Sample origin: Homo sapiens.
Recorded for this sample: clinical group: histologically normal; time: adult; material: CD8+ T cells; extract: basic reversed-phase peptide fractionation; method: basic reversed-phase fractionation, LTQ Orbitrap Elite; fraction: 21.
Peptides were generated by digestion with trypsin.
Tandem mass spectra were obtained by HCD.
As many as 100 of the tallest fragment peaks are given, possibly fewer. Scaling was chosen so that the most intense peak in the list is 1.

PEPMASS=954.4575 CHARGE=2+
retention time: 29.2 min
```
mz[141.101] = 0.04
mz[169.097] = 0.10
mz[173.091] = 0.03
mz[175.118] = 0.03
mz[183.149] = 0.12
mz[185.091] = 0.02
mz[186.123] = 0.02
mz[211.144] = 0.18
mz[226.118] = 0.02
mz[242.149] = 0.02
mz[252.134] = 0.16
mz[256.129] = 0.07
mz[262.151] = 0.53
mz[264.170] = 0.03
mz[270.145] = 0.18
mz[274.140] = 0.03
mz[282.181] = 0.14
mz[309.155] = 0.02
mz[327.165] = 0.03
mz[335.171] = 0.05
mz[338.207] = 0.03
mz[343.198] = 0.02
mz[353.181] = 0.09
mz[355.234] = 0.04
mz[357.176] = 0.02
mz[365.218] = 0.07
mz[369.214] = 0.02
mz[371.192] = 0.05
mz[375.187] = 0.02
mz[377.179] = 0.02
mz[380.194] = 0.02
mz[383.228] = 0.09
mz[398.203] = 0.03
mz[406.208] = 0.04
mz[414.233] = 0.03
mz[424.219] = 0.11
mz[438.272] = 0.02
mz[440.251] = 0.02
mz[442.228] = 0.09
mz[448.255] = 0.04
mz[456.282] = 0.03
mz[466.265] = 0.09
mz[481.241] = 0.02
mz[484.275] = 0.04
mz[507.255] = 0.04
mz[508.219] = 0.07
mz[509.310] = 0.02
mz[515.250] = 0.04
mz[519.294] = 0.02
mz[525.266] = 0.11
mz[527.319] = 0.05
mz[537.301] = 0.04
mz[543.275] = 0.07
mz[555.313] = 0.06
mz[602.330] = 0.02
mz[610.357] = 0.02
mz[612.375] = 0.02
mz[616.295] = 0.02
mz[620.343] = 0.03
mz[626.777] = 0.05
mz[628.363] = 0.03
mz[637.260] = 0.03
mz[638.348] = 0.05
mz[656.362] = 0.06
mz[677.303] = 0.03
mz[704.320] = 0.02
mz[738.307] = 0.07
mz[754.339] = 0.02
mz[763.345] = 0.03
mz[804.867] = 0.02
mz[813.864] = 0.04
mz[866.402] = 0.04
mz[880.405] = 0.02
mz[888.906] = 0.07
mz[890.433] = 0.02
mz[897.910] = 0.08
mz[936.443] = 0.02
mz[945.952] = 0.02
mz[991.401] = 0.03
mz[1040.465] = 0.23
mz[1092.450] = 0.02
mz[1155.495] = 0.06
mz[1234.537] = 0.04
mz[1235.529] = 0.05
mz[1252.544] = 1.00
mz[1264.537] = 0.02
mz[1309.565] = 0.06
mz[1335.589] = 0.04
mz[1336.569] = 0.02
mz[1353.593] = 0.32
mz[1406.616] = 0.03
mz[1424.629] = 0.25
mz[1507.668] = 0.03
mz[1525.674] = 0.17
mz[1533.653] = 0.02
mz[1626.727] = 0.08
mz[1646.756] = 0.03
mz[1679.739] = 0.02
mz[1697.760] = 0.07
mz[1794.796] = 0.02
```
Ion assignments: y(1)+ = 175.118, y(2)+ = 262.151, y(3)+ = 377.179, y(4)+ = 508.219, y(5)+ = 637.260, y(6)+ = 738.307, y(7)+ = 866.402, y(9)+ = 1040.465, y(10)+ = 1155.495, y(11)+ = 1252.544, y(11)++ = 626.777, y(12)+ = 1353.593, y(12)++ = 677.303, y(13)+ = 1424.629, y(14)+ = 1525.674, y(14)++ = 763.345, y(15)+ = 1626.727, y(15)++ = 813.864, y(16)+ = 1697.760, y(17)++ = 897.910, b(2)+ = 211.144, b(3)+ = 282.181, b(4)+ = 383.228, b(5)+ = 484.275, b(6)+ = 555.313, b(7)+ = 656.362, b(16)+ = 1646.756, y(11)-H2O+ = 1234.537, y(11)-NH3+ = 1235.529, y(12)-H2O+ = 1335.589, y(12)-NH3+ = 1336.569, y(13)-H2O+ = 1406.616, y(14)-H2O+ = 1507.668, y(14)-H2O++ = 754.339, y(15)-H2O++ = 804.867, y(16)-H2O+ = 1679.739, y(17)-H2O++ = 888.906, b(3)-H2O+ = 264.170, b(4)-H2O+ = 365.218, b(5)-H2O+ = 466.265, b(6)-H2O+ = 537.301, b(7)-H2O+ = 638.348, a(2)+ = 183.149, a(4)+ = 355.234, a(5)+ = 456.282, a(6)+ = 527.319, a(7)+ = 628.363, internal PA-CO = 141.101, internal PA = 169.097, internal AT = 173.091, internal PAT-H2O = 252.134, internal ATT-H2O = 256.129, internal PAT = 270.145, internal ATT = 274.140, internal PATT = 371.192, internal TTAT = 375.187, internal PATTA = 442.228, internal PATTAT = 543.275, internal PDSSKT = 616.295
Best candidate: LPATTATPDSSKTEMDSR [99%]
Error: +3.3 ppm
Backbone bonds with an ion: 16 of 17
Protein: SH3 domain-containing kinase-binding protein 1 (SH3KBP1, Q96B97)
Position in protein: 248-265
Precursor neutral mass: 1906.900 Da